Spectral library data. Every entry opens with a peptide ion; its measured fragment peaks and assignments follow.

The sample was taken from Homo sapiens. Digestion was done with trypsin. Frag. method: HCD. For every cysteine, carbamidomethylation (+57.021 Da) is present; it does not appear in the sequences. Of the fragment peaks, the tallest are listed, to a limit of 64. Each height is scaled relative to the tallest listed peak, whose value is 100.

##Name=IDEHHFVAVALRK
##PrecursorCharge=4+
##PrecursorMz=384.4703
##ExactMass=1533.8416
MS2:
m/z 110.07 | rel 30 | assignment immonium H / m/z 120.08 | rel 65 | assignment immonium F / m/z 129.10 | rel 5 | assignment y1-H2O+ / m/z 143.12 | rel 15 | assignment int(VA-CO) / m/z 147.11 | rel 5 | assignment y1+ / m/z 171.11 | rel 13 | assignment int(VA) / m/z 175.12 | rel 8 / m/z 181.06 | rel 5 / m/z 183.11 | rel 4 / m/z 201.13 | rel 9 | assignment a2+
m/z 217.08 | rel 10 / m/z 219.15 | rel 13 / m/z 229.12 | rel 5 | assignment b2+ / m/z 242.15 | rel 4 | assignment int(AVA) / m/z 244.17 | rel 10 | assignment y4++ / m/z 247.14 | rel 5 / m/z 249.10 | rel 3 | assignment int(EH-H2O) / m/z 257.14 | rel 4 | assignment int(HF-CO) / m/z 258.10 | rel 4 / m/z 267.11 | rel 5 | assignment int(EH)
m/z 275.13 | rel 10 | assignment int(HH) / m/z 285.14 | rel 9 | assignment int(HF) / m/z 286.19 | rel 7 | assignment y2-NH3+ / m/z 288.20 | rel 12 / m/z 293.71 | rel 11 | assignment y5++ / m/z 302.65 | rel 7 / m/z 303.21 | rel 9 | assignment y2+ / m/z 311.66 | rel 5 / m/z 319.64 | rel 14 / m/z 329.22 | rel 7 | assignment y6++
m/z 333.64 | rel 15 / m/z 341.23 | rel 6 | assignment int(ALR) / m/z 359.24 | rel 33 / m/z 364.13 | rel 9 | assignment int(DEH-H2O) / m/z 369.17 | rel 43 / m/z 382.14 | rel 16 | assignment int(DEH) / m/z 386.16 | rel 7 | assignment int(EHH-H2O) / m/z 390.18 | rel 4 | assignment b6++ / m/z 404.17 | rel 8 | assignment int(EHH) / m/z 416.30 | rel 32 | assignment y3+
m/z 418.69 | rel 19 / m/z 422.19 | rel 3 | assignment int(HHF) / m/z 425.71 | rel 6 / m/z 439.71 | rel 6 | assignment b7++ / m/z 455.25 | rel 4 | assignment int(HFVA) / m/z 458.31 | rel 18 / m/z 470.31 | rel 6 | assignment y4-NH3+ / m/z 474.59 | rel 9 | assignment y12+++ / m/z 475.24 | rel 6 | assignment b8++ / m/z 487.34 | rel 100 | assignment y4+
m/z 491.20 | rel 13 / m/z 519.20 | rel 44 | assignment int(DEHH) / m/z 520.82 | rel 6 | assignment y9++ / m/z 529.35 | rel 25 / m/z 533.23 | rel 3 / m/z 551.24 | rel 5 | assignment int(EHHF) / m/z 586.41 | rel 49 | assignment y5+ / m/z 632.29 | rel 5 | assignment b5+ / m/z 638.27 | rel 9 / m/z 657.45 | rel 73 | assignment y6+
m/z 666.27 | rel 36 / m/z 756.51 | rel 11 | assignment y7+ / m/z 765.34 | rel 15 / m/z 836.37 | rel 16
Match confidence: 99%

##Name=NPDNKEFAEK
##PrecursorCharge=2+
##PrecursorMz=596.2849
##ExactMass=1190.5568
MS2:
m/z 129.10 | rel 16 | assignment y1-H2O+ / m/z 130.09 | rel 4 | assignment y1-NH3+ / m/z 147.11 | rel 14 | assignment y1+ / m/z 171.79 | rel 2 / m/z 184.11 | rel 2 | assignment a2+ / m/z 191.12 | rel 2 / m/z 195.08 | rel 4 | assignment b2-NH3+ / m/z 204.46 | rel 2 / m/z 212.10 | rel 4 | assignment b2+ / m/z 213.09 | rel 3 | assignment int(PD)
m/z 222.75 | rel 2 / m/z 240.13 | rel 3 / m/z 258.15 | rel 4 | assignment y2-H2O+ / m/z 275.04 | rel 3 / m/z 276.15 | rel 5 | assignment y2+ / m/z 292.09 | rel 3 / m/z 310.10 | rel 4 | assignment b3-NH3+ / m/z 327.13 | rel 4 | assignment b3+ / m/z 347.19 | rel 4 | assignment y3+ / m/z 350.11 | rel 3
m/z 356.07 | rel 5 / m/z 357.07 | rel 4 / m/z 433.22 | rel 11 | assignment y7++ / m/z 453.40 | rel 3 / m/z 489.05 | rel 3 / m/z 490.74 | rel 18 | assignment y8++ / m/z 494.26 | rel 11 | assignment y4+ / m/z 530.26 | rel 4 | assignment y9-H2O++ / m/z 530.75 | rel 22 | assignment y9-NH3++ / m/z 531.83 | rel 3
m/z 539.27 | rel 100 | assignment y9++ / m/z 550.25 | rel 3 / m/z 570.75 | rel 4 / m/z 578.76 | rel 12 / m/z 579.76 | rel 3 / m/z 587.24 | rel 22 / m/z 587.77 | rel 34 | assignment parent-NH3++ / m/z 623.30 | rel 11 | assignment y5+ / m/z 646.36 | rel 4 / m/z 785.32 | rel 4
m/z 865.44 | rel 20 | assignment y7+ / m/z 931.42 | rel 4 / m/z 980.47 | rel 16 | assignment y8+
Match confidence: 99%

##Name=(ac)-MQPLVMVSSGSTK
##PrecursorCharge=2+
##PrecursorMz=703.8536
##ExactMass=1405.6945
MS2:
m/z 120.08 | rel 15 / m/z 129.10 | rel 7 | assignment y1-H2O+ / m/z 130.09 | rel 3 | assignment y1-NH3+ / m/z 136.08 | rel 6 / m/z 146.06 | rel 39 | assignment a1+ / m/z 147.11 | rel 6 | assignment y1+ / m/z 173.13 | rel 19 / m/z 174.06 | rel 64 | assignment b1+ / m/z 175.12 | rel 4 / m/z 183.15 | rel 46 | assignment int(PL-CO)
m/z 185.17 | rel 8 / m/z 186.09 | rel 3 / m/z 191.08 | rel 6 / m/z 201.12 | rel 30 / m/z 208.11 | rel 3 / m/z 211.14 | rel 54 | assignment int(PL) / m/z 244.16 | rel 10 / m/z 248.16 | rel 6 | assignment y2+ / m/z 249.12 | rel 17 / m/z 269.19 | rel 3
m/z 274.12 | rel 3 | assignment a2+ / m/z 277.12 | rel 16 / m/z 282.22 | rel 6 / m/z 294.18 | rel 6 / m/z 302.12 | rel 61 | assignment b2+ / m/z 310.21 | rel 36 | assignment int(PLV) / m/z 314.21 | rel 8 / m/z 322.19 | rel 3 / m/z 335.19 | rel 13 | assignment y3+ / m/z 389.18 | rel 3
m/z 392.21 | rel 9 | assignment y4+ / m/z 393.25 | rel 9 / m/z 399.17 | rel 23 | assignment b3+ / m/z 406.16 | rel 6 / m/z 413.26 | rel 2 / m/z 421.24 | rel 13 / m/z 435.27 | rel 4 / m/z 441.25 | rel 7 | assignment int(PLVM) / m/z 454.30 | rel 17 / m/z 479.25 | rel 24 | assignment y5+
m/z 484.26 | rel 10 | assignment a4+ / m/z 512.25 | rel 30 | assignment b4+ / m/z 540.32 | rel 5 | assignment int(PLVMV) / m/z 552.29 | rel 5 / m/z 553.30 | rel 19 | assignment y11++ / m/z 566.28 | rel 57 | assignment y6+ / m/z 608.33 | rel 9 | assignment y12-H2O++ / m/z 611.32 | rel 26 | assignment b5+ / m/z 637.33 | rel 8 / m/z 664.44 | rel 49
m/z 665.35 | rel 43 | assignment y7+ / m/z 763.51 | rel 6 / m/z 796.39 | rel 100 | assignment y8+ / m/z 834.55 | rel 8 / m/z 890.32 | rel 11 / m/z 895.45 | rel 51 | assignment y9+ / m/z 1003.41 | rel 11 / m/z 1008.54 | rel 10 | assignment y10+ / m/z 1034.44 | rel 3 / m/z 1047.51 | rel 3
m/z 1088.58 | rel 3 / m/z 1105.59 | rel 98 | assignment y11+ / m/z 1114.44 | rel 2 / m/z 1132.45 | rel 20
Match confidence: 99%